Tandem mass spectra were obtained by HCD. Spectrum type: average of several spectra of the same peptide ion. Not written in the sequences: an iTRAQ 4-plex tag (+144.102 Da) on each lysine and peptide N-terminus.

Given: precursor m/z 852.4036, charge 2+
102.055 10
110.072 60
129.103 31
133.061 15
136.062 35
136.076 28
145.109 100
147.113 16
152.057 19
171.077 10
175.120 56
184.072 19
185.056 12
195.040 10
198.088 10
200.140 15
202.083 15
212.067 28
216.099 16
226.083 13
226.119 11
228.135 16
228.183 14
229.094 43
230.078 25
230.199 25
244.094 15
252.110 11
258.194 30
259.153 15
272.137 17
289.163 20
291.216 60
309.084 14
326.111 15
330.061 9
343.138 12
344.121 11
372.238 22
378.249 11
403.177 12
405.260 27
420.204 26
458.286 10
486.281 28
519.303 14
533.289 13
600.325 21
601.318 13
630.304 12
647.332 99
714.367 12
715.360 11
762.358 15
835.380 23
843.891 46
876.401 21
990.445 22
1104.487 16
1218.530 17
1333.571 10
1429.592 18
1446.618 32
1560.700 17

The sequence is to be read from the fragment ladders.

The 2+ precursor ion, m/z 852.4036, has neutral mass 1702.793 Da.

Reading the y ions from the C-terminus, with water plus a proton (19.018) as the start:
y1 175.120: +156.102 = R
y2 289.163: +114.043 = N
y3 420.204: +131.041 = M
y4 533.289: +113.085 = L/I
y5 647.332: +114.043 = N
y6 762.358: +115.026 = D
y7 876.401: +114.043 = N
y8 990.445: +114.044 = N
y9 1104.487: +114.042 = N
y10 1218.530: +114.043 = N
y12 1446.618: +228.088 = maybe M + P, or N + N; order not shown
Taking the last y ion from MH+ leaves 257.18 = L/I with the terminal +144.10

b-ion series, N-terminus onward, starting at 1.007 (a proton):
b1 258.194: +257.187 = L/I with the terminal +144.10
b2 372.238: +114.044 = N
b3 486.281: +114.043 = N
b4 600.325: +114.044 = N
b5 714.367: +114.042 = N

The peptide comes out as INNNNNNDNIMNR, calculated mass 1702.793 Da. The masses do not tell L from I, so that choice is not read from the ladders.

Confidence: near certain
Peak labels: 145.109: tag ion, 647.332: y5, 175.120: y1, 843.891: p-NH3²⁺, 229.094: NN internal, 1446.618: y12, 258.194: b1, 486.281: b3, 420.204: y3, 230.199: a1, 230.078: ND internal, 372.238: b2, 990.445: y8, 876.401: y7, 600.325: b4, 289.163: y2, 1429.592: y12-NH3, 272.137: y2-NH3, 1218.530: y10, 1104.487: y9, 228.135: NI internal, 200.140: NI-CO internal, 202.083: ND-CO internal, 762.358: y6, 533.289: y4, 630.304: y5-NH3, 714.367: b5, 343.138: NNN internal, 403.177: y3-NH3, 344.121: NND internal, 458.286: a3